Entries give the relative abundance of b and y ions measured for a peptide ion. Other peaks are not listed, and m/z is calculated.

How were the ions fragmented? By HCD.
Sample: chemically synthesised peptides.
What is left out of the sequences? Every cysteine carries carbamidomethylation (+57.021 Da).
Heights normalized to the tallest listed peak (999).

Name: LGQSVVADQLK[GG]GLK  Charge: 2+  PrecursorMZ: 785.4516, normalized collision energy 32
147.113/150 <y1>;171.113/60 <b2>;299.171/190 <b3>;317.218/140 <y3>;386.203/120 <b4>;485.272/60 <b5>;543.319/60 <y9²⁺>;559.356/220 <y4>;672.440/80 <y5>;770.404/40 <b8>
800.499/100 <y6>;915.526/280 <y7>;986.563/769 <y8>;1085.631/999 <y9>;1184.700/210 <y10>;1271.732/300 <y11>

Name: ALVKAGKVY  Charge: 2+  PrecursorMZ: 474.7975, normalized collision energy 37
182.081/529 <y1>;185.128/999 <b2>;281.150/170 <y2>;284.197/100 <b3>;333.203/220 <y6²⁺>;382.737/60 <y7²⁺>;384.261/60 <b8²⁺>;409.245/140 <y3>;412.292/60 <b4>;439.279/40 <y8²⁺>
466.266/90 <y4>;483.329/220 <b5>;537.303/450 <y5>;540.350/120 <b6>;665.398/629 <y6>;668.445/140 <b7>;764.466/250 <y7>;767.514/50 <b8>

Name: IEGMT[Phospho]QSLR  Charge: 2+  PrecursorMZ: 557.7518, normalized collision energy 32
175.119/310 <y1>;243.134/969 <b2>;288.203/120 <y2>;300.155/450 <b3>;375.235/480 <y3>;503.294/450 <y4>;684.308/80 <y5>;872.370/999 <y7>;1001.412/230 <y8>

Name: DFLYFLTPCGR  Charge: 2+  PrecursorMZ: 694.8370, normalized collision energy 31
175.119/60 <y1>;232.140/30 <y2>;263.103/959 <b2>;376.187/619 <b3>;392.171/20 <y3>;489.224/589 <y4>;539.250/150 <b4>;590.271/629 <y5>;686.318/90 <b5>;703.356/719 <y6>
799.403/20 <b6>;850.424/999 <y7>;1013.487/689 <y8>;1126.571/100 <y9>

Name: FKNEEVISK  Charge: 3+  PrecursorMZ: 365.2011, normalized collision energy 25
147.113/310 <y1>;174.118/50 <y3²⁺>;223.652/40 <y4²⁺>;234.145/999 <y2>;260.132/40 <b4²⁺>;276.171/70 <b2>;324.653/150 <b5²⁺>;347.229/799 <y3>;390.214/170 <b3>;446.297/410 <y4>
473.764/250 <y8²⁺>;519.256/110 <b4>;575.340/50 <y5>;648.299/330 <b5>;704.383/30 <y6>;747.367/110 <b6>;818.425/70 <y7>

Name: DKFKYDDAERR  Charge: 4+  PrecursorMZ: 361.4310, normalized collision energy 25
166.114/120 <y2²⁺>;175.119/70 <y1>;244.129/90 <b2>;260.150/20 <b4²⁺>;266.154/430 <y4²⁺>;308.811/80 <y7³⁺>;323.667/360 <y5²⁺>;331.220/30 <y2>;341.682/40 <b5²⁺>;351.509/70 <y8³⁺>
381.180/709 <y6²⁺>;391.198/90 <b3>;399.195/30 <b6²⁺>;400.532/639 <y9³⁺>;423.535/20 <b10³⁺>;443.230/170 <y10³⁺>;456.709/40 <b7²⁺>;462.712/999 <y7²⁺>;519.293/40 <b4>;526.760/280 <y8²⁺>
600.294/60 <y9²⁺>

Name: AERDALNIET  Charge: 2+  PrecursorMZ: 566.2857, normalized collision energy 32
120.066/130 <y1>;249.108/40 <y2>;328.672/10 <b6²⁺>;357.188/20 <b3>;385.693/80 <b7²⁺>;442.235/50 <b8²⁺>;472.215/30 <b4>;543.252/80 <b5>;656.336/190 <b6>;770.379/999 <b7>
883.463/260 <b8>;1012.506/80 <b9>